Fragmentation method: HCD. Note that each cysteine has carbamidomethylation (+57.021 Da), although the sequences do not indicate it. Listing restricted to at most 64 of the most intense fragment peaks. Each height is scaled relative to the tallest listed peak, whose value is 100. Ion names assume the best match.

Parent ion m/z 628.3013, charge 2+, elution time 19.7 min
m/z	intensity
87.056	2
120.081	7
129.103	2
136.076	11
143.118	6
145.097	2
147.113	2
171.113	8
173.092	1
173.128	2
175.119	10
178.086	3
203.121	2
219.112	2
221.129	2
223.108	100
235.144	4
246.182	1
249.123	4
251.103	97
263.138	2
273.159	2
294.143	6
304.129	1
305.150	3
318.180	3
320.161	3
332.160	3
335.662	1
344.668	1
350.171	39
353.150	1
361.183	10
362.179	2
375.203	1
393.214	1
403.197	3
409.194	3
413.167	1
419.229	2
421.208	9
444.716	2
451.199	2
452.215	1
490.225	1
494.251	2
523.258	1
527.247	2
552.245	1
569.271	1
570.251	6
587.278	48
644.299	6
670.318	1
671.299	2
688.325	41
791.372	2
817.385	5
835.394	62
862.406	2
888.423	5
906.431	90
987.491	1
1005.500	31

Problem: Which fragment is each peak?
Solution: 223.108 is a2, 251.103 is b2, 906.431 is y8, 835.394 is y7, 587.278 is y5, 688.325 is y6, 350.171 is b3, 1005.500 is y9, 136.076 is immonium Y, 361.183 is y3, 175.119 is y1, 421.208 is b4, 171.113 is internal VA, 120.081 is immonium F, 143.118 is internal VA-CO, 294.143 is y5²⁺, 570.251 is y5-NH3, 888.423 is y8-H2O, 817.385 is y7-H2O, 235.144 is internal YV-CO, 249.123 is internal FT, 403.197 is b4-H2O, 318.180 is internal VAF, 332.160 is b3-H2O, 409.194 is y7-H2O²⁺, 320.161 is internal AFT, 494.251 is y9-H2O²⁺, 263.138 is internal YV, 219.112 is internal AF, 444.716 is y8-H2O²⁺, 671.299 is y6-NH3, 221.129 is internal FT-CO, 419.229 is internal VAFT, 490.225 is y4, 393.214 is a4, 569.271 is y5-H2O, 413.167 is internal PEGE, 987.491 is y9-H2O, 344.668 is y6²⁺, 670.318 is y6-H2O, 335.662 is y6-H2O²⁺

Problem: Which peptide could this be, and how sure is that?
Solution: SYVAFTPEGER (0.99)

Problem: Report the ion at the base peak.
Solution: You are looking at a2 at m/z 223.108, which corresponds to the first 2 residues (SY), charge 1+, minus CO.